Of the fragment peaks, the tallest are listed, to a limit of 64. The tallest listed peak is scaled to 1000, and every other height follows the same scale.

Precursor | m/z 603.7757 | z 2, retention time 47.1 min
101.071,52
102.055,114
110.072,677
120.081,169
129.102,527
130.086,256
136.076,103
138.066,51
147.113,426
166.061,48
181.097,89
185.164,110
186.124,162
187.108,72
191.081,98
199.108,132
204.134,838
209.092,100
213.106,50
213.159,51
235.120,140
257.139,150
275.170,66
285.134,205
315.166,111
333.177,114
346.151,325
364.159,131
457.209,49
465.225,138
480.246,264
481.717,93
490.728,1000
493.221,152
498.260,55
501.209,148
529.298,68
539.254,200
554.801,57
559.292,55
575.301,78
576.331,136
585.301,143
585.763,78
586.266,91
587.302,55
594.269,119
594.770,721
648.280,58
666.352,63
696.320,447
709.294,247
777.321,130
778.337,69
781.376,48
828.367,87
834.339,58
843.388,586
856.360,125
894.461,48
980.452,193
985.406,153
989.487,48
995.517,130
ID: EPHFTDFEGK [almost certain]
Mods: none | Share of listed intensity explained: 79% | Cleavages seen: 8 of 9 | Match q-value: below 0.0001 | From protein: Sodium-coupled neutral amino acid transporter 3 (Slc38a3, Q9DCP2) | Residues: 55-64 | Precursor neutral mass: 1205.537 Da | Order not fixed by the main ion series: T5-D6
Assignments: 102.055 = a1 | 110.072 = imm. H | 120.081 = imm. F | 129.102 = y1-H2O | 130.086 = y1-NH3 | 147.113 = y1 | 186.124 = y2-H2O | 187.108 = y2-NH3 | 199.108 = a2 | 204.134 = y2 | 209.092 = b2-H2O | 235.120 = internal-PH | 257.139 = internal-HF-CO | 285.134 = internal-HF | 315.166 = y3-H2O | 333.177 = y3 | 346.151 = b3-H2O | 364.159 = b3 | 480.246 = y4 | 481.717 = y8-H2O²⁺ | 490.728 = y8²⁺ | 493.221 = b4-H2O | 501.209 = internal-HFTD | 539.254 = y9²⁺ | 594.269 = b5-H2O | 594.770 = parent-H2O²⁺ | 696.320 = y6 | 709.294 = b6-H2O | 843.388 = y7 | 856.360 = b7-H2O | 980.452 = y8 | 985.406 = b8-H2O

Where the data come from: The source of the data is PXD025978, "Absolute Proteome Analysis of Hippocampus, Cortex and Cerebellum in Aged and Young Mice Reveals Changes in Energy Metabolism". Sample: Mus musculus. Sample conditions: strain: C57BL/10J; extract: SDS lysate, MED FASP LysC and trypsin digest. Proteins were subjected to digestion with trypsin. Recorded with HCD fragmentation (instrument: Q Exactive HF).